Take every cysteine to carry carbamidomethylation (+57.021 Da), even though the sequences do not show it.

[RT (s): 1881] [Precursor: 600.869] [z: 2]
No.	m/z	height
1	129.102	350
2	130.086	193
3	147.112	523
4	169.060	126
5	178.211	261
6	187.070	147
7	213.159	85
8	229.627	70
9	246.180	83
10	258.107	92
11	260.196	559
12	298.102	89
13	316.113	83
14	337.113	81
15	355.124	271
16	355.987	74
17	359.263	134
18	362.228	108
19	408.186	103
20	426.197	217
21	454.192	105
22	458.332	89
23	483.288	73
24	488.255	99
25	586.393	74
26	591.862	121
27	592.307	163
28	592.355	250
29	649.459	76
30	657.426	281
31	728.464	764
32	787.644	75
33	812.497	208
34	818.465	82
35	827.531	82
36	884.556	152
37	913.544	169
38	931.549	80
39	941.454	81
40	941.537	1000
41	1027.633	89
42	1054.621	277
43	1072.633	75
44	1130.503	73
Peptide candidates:
* RLLGLTSAELK 99%
Elemental formula: C53H97N15O16; Share of listed intensity explained: 48%; Cleavages seen: 5 of 10; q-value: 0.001; Species: Mycolicibacterium smegmatis; Observed mass: 1199.723 Da; Residues the ladder does not order: R1-L2, G4-A8
Annotated peaks: 129.102 y1-H2O+, 130.086 y1-NH3+, 147.112 y1+, 260.196 y2+, 362.228 b7-H2O++, 591.862 precursor-H2O++, 592.355 precursor-NH3++, 812.497 b8+, 818.465 y8+, 913.544 a9+, 931.549 y9+, 941.537 b9+, 1054.621 b10+

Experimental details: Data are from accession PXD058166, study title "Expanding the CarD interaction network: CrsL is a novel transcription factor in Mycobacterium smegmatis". Organism: Mycolicibacterium smegmatis. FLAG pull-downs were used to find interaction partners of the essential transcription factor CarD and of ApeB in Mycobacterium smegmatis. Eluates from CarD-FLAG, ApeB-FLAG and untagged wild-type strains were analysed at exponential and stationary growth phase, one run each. Experimental condition: material: cells; genotype: wild type (untagged); time: stationary phase (24 h); medium: Middlebrook 7H9 with 0.2% glycerol and 0.05% Tween 80; extract: anti-FLAG immunoprecipitation eluate. Proteolytic enzyme: trypsin. Acquisition: HCD on Orbitrap Fusion Lumos.